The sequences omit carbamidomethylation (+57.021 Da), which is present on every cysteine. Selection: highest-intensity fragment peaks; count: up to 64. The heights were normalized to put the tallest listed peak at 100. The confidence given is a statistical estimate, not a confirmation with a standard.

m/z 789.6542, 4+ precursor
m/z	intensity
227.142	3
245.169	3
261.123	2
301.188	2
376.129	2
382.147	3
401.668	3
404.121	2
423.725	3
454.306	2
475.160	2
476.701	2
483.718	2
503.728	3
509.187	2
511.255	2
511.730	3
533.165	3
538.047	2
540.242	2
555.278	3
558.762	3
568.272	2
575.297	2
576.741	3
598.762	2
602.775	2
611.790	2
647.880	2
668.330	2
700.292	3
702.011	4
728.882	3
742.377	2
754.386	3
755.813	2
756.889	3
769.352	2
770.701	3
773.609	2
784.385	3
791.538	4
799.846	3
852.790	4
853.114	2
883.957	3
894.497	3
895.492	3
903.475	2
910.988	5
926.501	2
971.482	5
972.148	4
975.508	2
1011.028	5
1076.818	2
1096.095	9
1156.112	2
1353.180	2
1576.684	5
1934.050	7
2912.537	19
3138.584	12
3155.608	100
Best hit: DQCAKPHQGLSLFYTDRENIEAKPIPK, probability 90%
Mods: only the fixed ones
Molecular formula: C139H219N39O43S
Theoretical neutral mass: 3154.5870 Da
Precursor error: +0.2 ppm
Explained intensity: 59%
Cleavages seen: 11 of 26
Source protein: Acyl-CoA dehydrogenase (CCNA_02413, A0A0H3CC12)
Location: 178-204
Neutral mass: 3154.588 Da
Identified fragments: 227.14 -> y2-NH3 | 376.13 -> a3 | 404.12 -> b3 | 454.31 -> y4 | 475.16 -> b4 | 511.26 -> int. SLFY | 511.73 -> b9++ | 568.27 -> b10++ | 602.78 -> b11-H2O++ | 611.79 -> b11++ | 647.88 -> y11++ | 668.33 -> b12++ | 728.88 -> y25++++ | 894.50 -> y23+++ | 910.99 -> y15++ | 971.48 -> b25+++ | 1011.03 -> y17++ | 1096.10 -> y19++ | 1934.05 -> y16 | 2912.54 -> y25 | 3155.61 -> parent

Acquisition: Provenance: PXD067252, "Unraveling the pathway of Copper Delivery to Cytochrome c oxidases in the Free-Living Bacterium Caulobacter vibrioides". In terms of species, the sample is from Caulobacter vibrioides NA1000. The sample: strain: NA1000; material: whole cells. The peptides result from digestion with trypsin. The measurements were made on timsTOF Pro.